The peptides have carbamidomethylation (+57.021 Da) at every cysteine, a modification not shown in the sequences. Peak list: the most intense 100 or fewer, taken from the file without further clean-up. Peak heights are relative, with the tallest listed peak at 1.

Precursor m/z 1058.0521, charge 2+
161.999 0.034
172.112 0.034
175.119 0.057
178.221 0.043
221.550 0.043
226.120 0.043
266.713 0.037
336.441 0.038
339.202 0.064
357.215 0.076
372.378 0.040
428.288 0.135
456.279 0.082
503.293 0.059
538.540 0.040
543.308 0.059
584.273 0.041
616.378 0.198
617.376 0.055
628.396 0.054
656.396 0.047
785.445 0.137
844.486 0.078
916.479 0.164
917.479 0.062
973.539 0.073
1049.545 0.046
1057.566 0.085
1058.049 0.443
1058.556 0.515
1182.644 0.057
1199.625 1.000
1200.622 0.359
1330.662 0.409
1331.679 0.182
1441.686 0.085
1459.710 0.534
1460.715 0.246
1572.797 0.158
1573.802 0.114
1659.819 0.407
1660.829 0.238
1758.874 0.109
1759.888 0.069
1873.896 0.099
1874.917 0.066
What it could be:
1. KLDVSIEMPEELDISQLR	confident
PTMs: none; Elemental formula: C91H155N23O32S; Monoisotopic mass: 2114.0929 Da; Mass error: -1.5 ppm; Explained intensity: 88%; Backbone bonds with an ion: 12 of 17; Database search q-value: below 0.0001; Taxon: Homo sapiens; Precursor neutral mass: 2114.090 Da; Residues the ladder does not order: K1-L2, P9-E10, L12-D13, S15-L17
Marked peaks:
| m/z | ion |
|---|---|
| 175.119 | y1 |
| 339.202 | b3-H2O |
| 357.215 | b3 |
| 428.288 | a4 |
| 456.279 | b4 |
| 503.293 | y4 |
| 543.308 | b5 |
| 616.378 | y5 |
| 617.376 | y5 13C |
| 656.396 | b6 |
| 785.445 | b7 |
| 844.486 | y7 |
| 916.479 | b8 |
| 917.479 | b8 13C |
| 973.539 | y8 |
| 1049.545 | precursor-NH3^2+ |
| 1058.049 | precursor^2+ |
| 1058.556 | precursor^2+ 13C |
| 1199.625 | y10 |
| 1200.622 | y10 13C |
| 1330.662 | y11 |
| 1441.686 | y12-H2O |
| 1459.710 | y12 |
| 1460.715 | y12 13C |
| 1572.797 | y13 |
| 1573.802 | y13 13C |
| 1659.819 | y14 |
| 1660.829 | y14 13C |
| 1758.874 | y15 |
| 1759.888 | y15 13C |
| 1873.896 | y16 |

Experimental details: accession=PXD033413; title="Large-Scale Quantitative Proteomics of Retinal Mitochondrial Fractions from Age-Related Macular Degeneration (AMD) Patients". In terms of species, the sample is from Homo sapiens. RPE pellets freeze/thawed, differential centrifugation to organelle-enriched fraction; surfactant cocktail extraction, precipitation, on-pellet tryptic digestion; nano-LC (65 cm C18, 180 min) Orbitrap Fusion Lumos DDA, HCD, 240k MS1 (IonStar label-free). Sample details: material: retinal pigment epithelium, organelle-enriched fraction; clinical group: no AMD (Minnesota Grading System stage 1). The digest was prepared with trypsin. For these measurements the instrument was Orbitrap Fusion Lumos.